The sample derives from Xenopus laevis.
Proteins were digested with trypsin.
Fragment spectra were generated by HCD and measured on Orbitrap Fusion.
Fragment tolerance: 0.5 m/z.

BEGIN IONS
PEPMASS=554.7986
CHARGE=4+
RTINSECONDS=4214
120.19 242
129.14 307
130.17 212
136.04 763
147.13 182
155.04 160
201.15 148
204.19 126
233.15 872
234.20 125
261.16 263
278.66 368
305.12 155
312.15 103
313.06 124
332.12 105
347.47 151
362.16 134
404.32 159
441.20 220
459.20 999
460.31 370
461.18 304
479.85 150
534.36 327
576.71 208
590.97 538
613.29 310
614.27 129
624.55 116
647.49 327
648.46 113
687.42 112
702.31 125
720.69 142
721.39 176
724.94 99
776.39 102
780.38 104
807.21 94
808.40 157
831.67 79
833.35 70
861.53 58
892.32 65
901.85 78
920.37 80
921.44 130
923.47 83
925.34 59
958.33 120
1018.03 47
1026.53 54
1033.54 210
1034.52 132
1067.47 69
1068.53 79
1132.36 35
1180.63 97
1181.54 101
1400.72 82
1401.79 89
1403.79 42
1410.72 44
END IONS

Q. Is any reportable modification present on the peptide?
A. No.

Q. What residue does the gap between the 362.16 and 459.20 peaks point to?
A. The spacing comes out at 97.04. That corresponds to proline (P), residue mass 97.05.

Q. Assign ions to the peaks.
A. 147.13 [y1]; 204.19 [y2]; 305.12 [y3]; 362.16 [y4]; 459.20 [y5]; 278.66 [y6(2+)]; 613.29 [y7]; 776.39 [y8]; 923.47 [y9]; 261.16 [b2]; 833.35 [b7]; 1067.47 [b9]; 534.36 [b9(2+)]; 1180.63 [b10]; 590.97 [b10(2+)]; 647.49 [b11(2+)]; 721.39 [b12(2+)]; 129.14 [y1-18]; 441.20 [y5-18]; 861.53 [y16-18(2+)]; 702.31 [b6-18]; 233.15 [a2]; 136.04 [immonium Y]; 460.31 [y5+i]; 614.27 [y7+i]

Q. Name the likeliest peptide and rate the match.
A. FISEDKLPHLLFYGPPGTGK
How sure: firm
Other possibilities: -

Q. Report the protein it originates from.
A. Activator 1 subunit 5 (rfc5.S, Q6GQ59), residues 42 to 61 (shared; other genes: 2).

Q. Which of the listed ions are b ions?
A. b2, b7, b9, b10, b11 and b12.

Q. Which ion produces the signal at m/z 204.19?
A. Peak at m/z 204.19, assigned y2: the last 2 residues (GK), charge 1+.

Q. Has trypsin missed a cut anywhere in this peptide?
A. 1 altogether: after K6.